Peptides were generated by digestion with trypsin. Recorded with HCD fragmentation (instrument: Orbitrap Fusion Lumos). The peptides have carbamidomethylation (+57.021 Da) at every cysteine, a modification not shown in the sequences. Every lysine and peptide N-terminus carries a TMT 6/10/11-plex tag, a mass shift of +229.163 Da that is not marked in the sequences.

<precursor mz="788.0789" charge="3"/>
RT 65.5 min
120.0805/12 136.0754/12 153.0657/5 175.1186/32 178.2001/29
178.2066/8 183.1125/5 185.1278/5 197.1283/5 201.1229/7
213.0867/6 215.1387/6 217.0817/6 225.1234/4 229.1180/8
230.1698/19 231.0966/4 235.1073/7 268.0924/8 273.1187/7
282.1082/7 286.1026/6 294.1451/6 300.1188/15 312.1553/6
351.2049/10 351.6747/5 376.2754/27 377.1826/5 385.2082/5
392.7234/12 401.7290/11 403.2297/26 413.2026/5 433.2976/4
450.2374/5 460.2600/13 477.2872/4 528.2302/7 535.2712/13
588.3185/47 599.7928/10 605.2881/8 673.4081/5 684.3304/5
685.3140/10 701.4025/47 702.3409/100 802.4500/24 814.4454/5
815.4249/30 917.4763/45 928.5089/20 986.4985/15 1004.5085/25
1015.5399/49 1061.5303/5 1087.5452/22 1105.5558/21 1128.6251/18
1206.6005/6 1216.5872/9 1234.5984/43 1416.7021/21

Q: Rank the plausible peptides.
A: TEQLTDSTEISLLPSDIDR [99%]

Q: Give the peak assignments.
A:
y1+: 175.1186
internal IS-H2O: 183.1125
internal LT-H2O: 197.1283
internal IS: 201.1229
internal TE-H2O: 213.0867
internal LT: 215.1387
internal TD: 217.0817
internal DI: 229.1180
whole tag: 230.1698
internal TE: 231.0966
y2-NH3+: 273.1187
internal PSD-H2O: 282.1082
y5-H2O++: 294.1451
internal PSD: 300.1188
y6++: 351.6747
y3+: 403.2297
internal LPSD: 413.2026
b2+: 460.2600
internal PSDID: 528.2302
b3+: 588.3185
y5+: 605.2881
a4+: 673.4081
y6-H2O+: 684.3304
y6-NH3+: 685.3140
b4+: 701.4025
y6+: 702.3409
b5+: 802.4500
y7+: 815.4249
b6+: 917.4763
y8+: 928.5089
b7-H2O+: 986.4985
b7+: 1004.5085
y9+: 1015.5399
b8-H2O+: 1087.5452
b8+: 1105.5558
y10+: 1128.6251
a9+: 1206.6005
b9-H2O+: 1216.5872
b9+: 1234.5984
b11-H2O+: 1416.7021

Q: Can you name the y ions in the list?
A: y1, y3, y5, y6, y7, y8, y9 and y10.

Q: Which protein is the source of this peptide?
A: Glycerol-3-phosphate dehydrogenase, mitochondrial (Gpd2, Q64521), residues 609 to 627.